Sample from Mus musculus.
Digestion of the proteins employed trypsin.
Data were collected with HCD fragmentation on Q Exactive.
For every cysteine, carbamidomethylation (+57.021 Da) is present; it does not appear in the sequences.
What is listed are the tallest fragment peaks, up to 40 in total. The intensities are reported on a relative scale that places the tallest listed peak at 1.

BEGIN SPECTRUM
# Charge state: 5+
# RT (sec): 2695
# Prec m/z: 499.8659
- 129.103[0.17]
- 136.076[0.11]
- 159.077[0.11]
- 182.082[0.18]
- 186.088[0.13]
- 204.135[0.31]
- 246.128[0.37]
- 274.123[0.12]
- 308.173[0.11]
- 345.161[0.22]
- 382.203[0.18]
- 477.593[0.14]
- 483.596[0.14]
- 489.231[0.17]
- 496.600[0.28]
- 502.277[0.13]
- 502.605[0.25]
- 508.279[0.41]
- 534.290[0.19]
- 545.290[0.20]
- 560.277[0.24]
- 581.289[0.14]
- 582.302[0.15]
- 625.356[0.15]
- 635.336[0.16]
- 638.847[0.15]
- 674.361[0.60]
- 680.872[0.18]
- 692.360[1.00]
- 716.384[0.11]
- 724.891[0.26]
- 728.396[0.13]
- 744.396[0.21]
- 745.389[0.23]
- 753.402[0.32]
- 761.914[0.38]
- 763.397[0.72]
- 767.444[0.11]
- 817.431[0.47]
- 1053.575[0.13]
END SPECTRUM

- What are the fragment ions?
  204.135 y(2) +GK, 534.290 y(5) +SKD, 635.336 y(6) +T, 692.360 y(7) +G, 763.397 y(8) +A, 382.203 y(8)++, 274.123 b(2) +CL, 345.161 b(3) +A, 581.289 b(5) +VH, 582.302 b(10)++, 638.847 b(11)++ +I, 674.361 b(12)++ +A, 724.891 b(13)++ +T, 483.596 b(13)+++, 753.402 b(14)++ +G, 502.605 b(14)+++, 817.431 b(15)++ +Q, 545.290 b(15)+++, 129.103 y(1)-H2O, 745.389 y(8)-H2O, 716.384 b(13)-NH3++, 744.396 b(14)-H2O++, 246.128 a(2), 159.077 internal-TG, 186.088 internal-GQ, 308.173 internal-AVH

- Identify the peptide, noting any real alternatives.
  1. CLAVHPDRITIATGQVAGTSKDGK (secure, 99%)

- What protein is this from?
  Echinoderm microtubule-associated protein-like 1 (Eml1, Q05BC3), residues 275 to 298.

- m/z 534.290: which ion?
  Ion y(5) is the peak at m/z 534.290: the last 5 residues (SKDGK), charge 1+.

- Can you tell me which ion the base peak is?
  Peak m/z 692.360 -> y(7): the last 7 residues (GTSKDGK), charge 1+.